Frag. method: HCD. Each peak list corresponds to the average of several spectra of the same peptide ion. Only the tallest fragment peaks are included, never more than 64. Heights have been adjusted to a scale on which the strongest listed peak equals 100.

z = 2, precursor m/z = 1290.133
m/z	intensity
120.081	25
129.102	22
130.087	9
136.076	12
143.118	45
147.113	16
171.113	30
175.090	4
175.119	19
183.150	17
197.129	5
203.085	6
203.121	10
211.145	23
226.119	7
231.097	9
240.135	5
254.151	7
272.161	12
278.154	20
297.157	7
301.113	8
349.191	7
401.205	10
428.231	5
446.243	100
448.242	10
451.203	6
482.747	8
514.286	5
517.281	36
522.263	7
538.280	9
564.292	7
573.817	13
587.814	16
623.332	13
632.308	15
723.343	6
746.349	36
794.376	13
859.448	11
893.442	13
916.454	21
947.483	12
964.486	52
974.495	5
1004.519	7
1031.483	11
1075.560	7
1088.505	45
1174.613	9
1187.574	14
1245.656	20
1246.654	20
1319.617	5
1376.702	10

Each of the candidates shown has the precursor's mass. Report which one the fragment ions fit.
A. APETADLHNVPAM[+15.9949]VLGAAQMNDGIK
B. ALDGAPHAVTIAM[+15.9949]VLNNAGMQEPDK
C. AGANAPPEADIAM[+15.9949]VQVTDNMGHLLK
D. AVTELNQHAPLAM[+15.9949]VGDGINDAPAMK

AVTELNQHAPLAM[+15.9949]VGDGINDAPAMK, listed as D.

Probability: 0.99
Annotated peaks: 446.24 is y4; 964.49 is b9; 1088.51 is y11; 143.12 is a2; 517.28 is y5; 746.35 is y7; 171.11 is b2; 211.15 is int PL; 129.10 is y1-H2O; 916.45 is y9; 1246.65 is b12 13C; 1245.66 is b12; 278.15 is y2; 183.15 is int PL-CO; 147.11 is y1; 632.31 is y6; 1187.57 is y12; 893.44 is b8; 623.33 is b12 2+; 272.16 is b3; 1031.48 is y10; 401.21 is b4; 130.09 is y1-NH3; 1174.61 is b11; 231.10 is int TE; 301.11 is int NDA; 349.19 is y3; 254.15 is b3-H2O; 203.09 is int AM; 451.20 is int NQHA; 428.23 is y4-H2O; 514.29 is b5; 240.14 is int APA; 175.09 is int AM-CO